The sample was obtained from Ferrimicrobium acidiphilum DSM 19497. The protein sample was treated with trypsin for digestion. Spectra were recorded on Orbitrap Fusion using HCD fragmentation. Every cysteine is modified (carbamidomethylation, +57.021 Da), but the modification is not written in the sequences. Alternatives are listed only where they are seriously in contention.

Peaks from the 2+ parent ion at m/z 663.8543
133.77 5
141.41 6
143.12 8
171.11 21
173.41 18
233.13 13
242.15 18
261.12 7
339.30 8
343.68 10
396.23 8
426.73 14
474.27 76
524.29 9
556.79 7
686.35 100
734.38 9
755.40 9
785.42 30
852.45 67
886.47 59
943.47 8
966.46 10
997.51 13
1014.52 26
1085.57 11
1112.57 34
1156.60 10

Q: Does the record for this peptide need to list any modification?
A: Yes. To report: deamidation on N9.

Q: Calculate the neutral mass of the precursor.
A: With 1.00728 as the proton mass, (m/z − 1.00728) × 2 = 1325.694 Da.

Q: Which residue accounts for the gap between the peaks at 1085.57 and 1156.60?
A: Taking the difference yields 71.03, in agreement with alanine (A), residue mass 71.04.

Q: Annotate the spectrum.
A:
143.12 → a2
171.11 → b2
242.15 → b3
343.68 → y6^2+
474.27 → y4
524.29 → b6-H2O
686.35 → y6
785.42 → y7
886.47 → y8
1014.52 → y9
1085.57 → y10
1156.60 → y11

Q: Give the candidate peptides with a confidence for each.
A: {"AVAAQTVPN(+0.98)PTTR": "very strong"}